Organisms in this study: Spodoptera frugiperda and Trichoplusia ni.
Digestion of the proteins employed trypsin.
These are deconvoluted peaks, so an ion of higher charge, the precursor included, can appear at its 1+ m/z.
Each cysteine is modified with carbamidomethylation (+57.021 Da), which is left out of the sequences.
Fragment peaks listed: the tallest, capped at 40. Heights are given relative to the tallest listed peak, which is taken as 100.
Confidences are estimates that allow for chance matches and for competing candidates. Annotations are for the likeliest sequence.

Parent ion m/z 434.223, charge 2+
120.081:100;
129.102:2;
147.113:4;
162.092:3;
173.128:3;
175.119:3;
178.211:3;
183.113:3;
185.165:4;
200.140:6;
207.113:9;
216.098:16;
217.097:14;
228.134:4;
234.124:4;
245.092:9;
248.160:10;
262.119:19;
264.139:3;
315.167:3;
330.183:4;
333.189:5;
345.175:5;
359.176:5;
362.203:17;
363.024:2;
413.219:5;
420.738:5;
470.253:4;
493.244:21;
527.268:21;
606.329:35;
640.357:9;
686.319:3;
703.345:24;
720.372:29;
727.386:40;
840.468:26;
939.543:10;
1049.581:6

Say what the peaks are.
147.113 = y_1, 248.160 = y_2, 362.203 = y_3, 493.244 = y_4, 606.329 = y_5, 720.372 = y_6, 262.119 = b_2, 129.102 = y_1-H2O, 345.175 = y_3-NH3, 703.345 = y_6-NH3, 245.092 = b_2-NH3, 234.124 = a_2, 200.140 = internal-NL-CO, 216.098 = internal-NT, 228.134 = internal-NL, 359.176 = internal-NLM, 120.081 = imm. F

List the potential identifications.
FNLMNTK (firm, 99%)

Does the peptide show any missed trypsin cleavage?
It has none.

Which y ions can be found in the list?
y1, y2, y3, y4, y5 and y6.

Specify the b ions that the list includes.
b2.

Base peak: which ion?
The signal at m/z 120.081 corresponds to imm. F, namely the immonium ion of phenylalanine.